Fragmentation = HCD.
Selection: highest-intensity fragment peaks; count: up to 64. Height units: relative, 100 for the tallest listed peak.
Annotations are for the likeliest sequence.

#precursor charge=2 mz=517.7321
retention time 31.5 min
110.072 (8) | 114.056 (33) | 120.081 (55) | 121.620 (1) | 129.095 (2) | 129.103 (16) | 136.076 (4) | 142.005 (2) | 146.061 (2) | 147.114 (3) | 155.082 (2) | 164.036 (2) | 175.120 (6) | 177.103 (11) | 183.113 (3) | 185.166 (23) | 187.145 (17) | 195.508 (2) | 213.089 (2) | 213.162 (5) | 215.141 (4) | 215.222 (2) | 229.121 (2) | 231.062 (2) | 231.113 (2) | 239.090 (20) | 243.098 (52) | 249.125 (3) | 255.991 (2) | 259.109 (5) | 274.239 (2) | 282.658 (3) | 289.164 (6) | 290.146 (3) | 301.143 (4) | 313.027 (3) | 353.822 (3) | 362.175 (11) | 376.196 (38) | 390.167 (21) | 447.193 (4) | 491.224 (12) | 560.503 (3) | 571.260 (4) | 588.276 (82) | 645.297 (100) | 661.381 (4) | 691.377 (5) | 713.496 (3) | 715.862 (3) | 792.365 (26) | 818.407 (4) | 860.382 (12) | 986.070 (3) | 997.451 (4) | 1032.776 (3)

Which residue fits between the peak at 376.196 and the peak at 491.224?
Gap 115.028: aspartate (D), residue mass 115.027.

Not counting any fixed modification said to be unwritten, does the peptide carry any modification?
Yes, acetylation on the N-terminus.

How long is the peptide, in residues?
10 residues.

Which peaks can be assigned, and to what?
y1 = 175.120; y3 = 289.164; y4 = 376.196; y5 = 491.224; y6 = 588.276; y7 = 645.297; y8 = 792.365; b1 = 114.056; b2 = 243.098; b3 = 390.167; b4 = 447.193; a3 = 362.175; GP internal = 155.082; PD internal = 213.089; imm(F) = 120.081

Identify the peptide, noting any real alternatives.
[Acetyl]-AEFGPDSGGR
Confidence in the match: very strong

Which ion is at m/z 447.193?
m/z 447.193 is assigned as b4, that is, the first 4 residues (AEFG), charge 1+.

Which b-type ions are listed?
b1, b2, b3 and b4.

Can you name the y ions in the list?
y1, y3, y4, y5, y6, y7 and y8.

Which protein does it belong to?
YEATS domain-containing protein 4 (YEATS4, O95619), residues 6 to 15.